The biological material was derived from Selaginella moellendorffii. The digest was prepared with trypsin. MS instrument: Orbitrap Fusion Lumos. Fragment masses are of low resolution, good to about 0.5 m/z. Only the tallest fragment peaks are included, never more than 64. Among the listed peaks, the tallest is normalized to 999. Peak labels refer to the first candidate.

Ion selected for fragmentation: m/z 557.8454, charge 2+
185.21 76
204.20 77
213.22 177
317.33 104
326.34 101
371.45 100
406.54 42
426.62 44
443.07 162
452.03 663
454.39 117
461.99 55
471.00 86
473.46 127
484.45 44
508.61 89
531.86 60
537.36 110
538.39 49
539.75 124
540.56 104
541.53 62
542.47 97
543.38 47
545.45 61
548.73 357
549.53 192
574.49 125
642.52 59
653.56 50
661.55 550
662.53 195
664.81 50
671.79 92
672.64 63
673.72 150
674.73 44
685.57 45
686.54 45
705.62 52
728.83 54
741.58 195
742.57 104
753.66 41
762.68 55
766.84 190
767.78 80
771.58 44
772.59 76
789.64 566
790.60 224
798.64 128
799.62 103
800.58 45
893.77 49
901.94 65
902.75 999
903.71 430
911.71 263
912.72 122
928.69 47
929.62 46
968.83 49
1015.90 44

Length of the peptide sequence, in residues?
11 residues long.

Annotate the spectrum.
[(185.21, "a2"), (204.20, "y2"), (213.22, "b2"), (317.33, "y3"), (326.34, "b3"), (443.07, "y9-H2O^2"), (452.03, "y9^2"), (454.39, "b4"), (473.46, "y5"), (508.61, "y10^2"), (548.73, "parent-H2O^2"), (574.49, "y6"), (642.52, "b6"), (661.55, "y7"), (662.53, "y7 isotope"), (771.58, "y8-H2O"), (772.59, "y8-NH3"), (789.64, "y8"), (790.60, "y8 isotope"), (798.64, "b8"), (893.77, "b9-H2O"), (902.75, "y9"), (903.71, "y9 isotope"), (911.71, "b9"), (912.72, "b9 isotope"), (968.83, "b10"), (1015.90, "y10")]

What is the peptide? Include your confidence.
VLLQSTGVIGK - almost certain, 99%